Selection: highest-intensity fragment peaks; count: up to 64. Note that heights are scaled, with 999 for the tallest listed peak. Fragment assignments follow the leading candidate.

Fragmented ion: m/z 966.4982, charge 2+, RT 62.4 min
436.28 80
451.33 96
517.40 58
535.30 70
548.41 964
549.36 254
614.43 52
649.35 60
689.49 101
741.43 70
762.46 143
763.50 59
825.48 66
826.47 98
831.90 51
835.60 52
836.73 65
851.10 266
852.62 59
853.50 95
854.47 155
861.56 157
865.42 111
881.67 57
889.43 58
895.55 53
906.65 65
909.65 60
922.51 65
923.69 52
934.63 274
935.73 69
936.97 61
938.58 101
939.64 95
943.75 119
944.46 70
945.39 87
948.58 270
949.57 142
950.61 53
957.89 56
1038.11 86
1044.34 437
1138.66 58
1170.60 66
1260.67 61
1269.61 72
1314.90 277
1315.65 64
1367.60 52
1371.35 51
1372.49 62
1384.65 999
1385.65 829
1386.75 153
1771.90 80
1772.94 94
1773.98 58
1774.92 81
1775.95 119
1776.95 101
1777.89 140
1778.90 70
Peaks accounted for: 436.28 b1, 451.33 y1, 517.40 b2-18, 535.30 b2, 548.41 y2, 549.36 y2+i, 649.35 b3, 762.46 b4, 763.50 b4+i, 1138.66 b7, 1170.60 y7, 1269.61 b8, 1367.60 b9-17, 1384.65 b9, 1385.65 b9+i
Interpretation: (+304.21)-MVNLSEC(+57.02)MDPK(+304.21) (prob. 99%)
PTMs: a TMTpro tag on the N-terminus, carbamidomethylation on C7 and a TMTpro tag on K11
Calculated mass: 1930.9812 Da
Error: +0.3 ppm
Matched intensity: 43%
Backbone bonds with an ion: 8 of 10
Precursor neutral mass: 1930.982 Da

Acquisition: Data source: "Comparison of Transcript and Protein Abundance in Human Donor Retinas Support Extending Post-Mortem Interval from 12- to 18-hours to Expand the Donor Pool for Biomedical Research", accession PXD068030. Species sampled: Homo sapiens. Proteolysis: trypsin. The peptide ions were fragmented by CID; the mass spectrometer was Orbitrap Eclipse. MS2 resolution: low (0.5 m/z tolerance).